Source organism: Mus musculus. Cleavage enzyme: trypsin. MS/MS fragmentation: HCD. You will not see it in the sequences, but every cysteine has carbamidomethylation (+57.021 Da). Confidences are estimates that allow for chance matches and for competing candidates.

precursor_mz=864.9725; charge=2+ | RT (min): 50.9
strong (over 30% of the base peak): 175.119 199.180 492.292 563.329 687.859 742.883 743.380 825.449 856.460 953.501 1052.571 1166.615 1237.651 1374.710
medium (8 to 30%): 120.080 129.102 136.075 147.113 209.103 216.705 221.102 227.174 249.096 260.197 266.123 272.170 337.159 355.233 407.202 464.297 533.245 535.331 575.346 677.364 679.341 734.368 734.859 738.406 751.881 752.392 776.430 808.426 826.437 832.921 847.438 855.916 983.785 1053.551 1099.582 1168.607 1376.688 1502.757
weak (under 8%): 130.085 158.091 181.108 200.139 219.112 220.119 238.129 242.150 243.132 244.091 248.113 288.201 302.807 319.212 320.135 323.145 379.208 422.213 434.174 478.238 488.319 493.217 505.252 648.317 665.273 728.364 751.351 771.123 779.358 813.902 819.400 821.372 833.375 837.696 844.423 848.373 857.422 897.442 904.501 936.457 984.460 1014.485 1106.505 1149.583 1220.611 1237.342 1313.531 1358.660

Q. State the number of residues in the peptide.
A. It has 15 residues.

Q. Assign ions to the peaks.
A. y_1 175.119; y_2 288.201; y_4 488.319; y_5 575.346; y_6 738.406; y_7 825.449; y_8 953.501; y_9 1052.571; y_10 1166.615; y_11 1237.651; y_12 1374.710; y_12^2 687.859; y_13 1502.757; y_13^2 751.881; y_14^2 808.426; b_2 227.174; b_3 355.233; b_4 492.292; b_5 563.329; b_6 677.364; b_7 776.430; b_8 904.501; y_1-NH3 158.091; y_10-NH3 1149.583; y_11-NH3 1220.611; y_12-NH3^2 679.341; y_13-H2O^2 742.883; y_13-NH3^2 743.380; a_2 199.180; a_4 464.297; a_5 535.331; precursor-NH3^2 856.460; internal HA-CO 181.108; internal HA 209.103; internal QH-CO 238.129; internal IQ 242.150; internal QH 266.123; internal HAN 323.145; internal QHA 337.159; internal IQH 379.208; internal HANV 422.213; imm(Y) 136.075

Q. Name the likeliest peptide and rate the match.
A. LIQHANVQSYSSLIR
Probability correct: 99%

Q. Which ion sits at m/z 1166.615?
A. m/z 1166.615 represents y_10, namely the last 10 residues (NVQSYSSLIR), charge 1+.

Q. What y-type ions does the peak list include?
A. y1, y2, y4, y5, y6, y7, y8, y9, y10, y11, y12, y13 and y14.

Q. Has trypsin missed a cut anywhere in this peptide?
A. Missed cleavages: none.

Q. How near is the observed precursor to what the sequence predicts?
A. That is an error of -0.8 ppm, since the calculated m/z is 864.9732.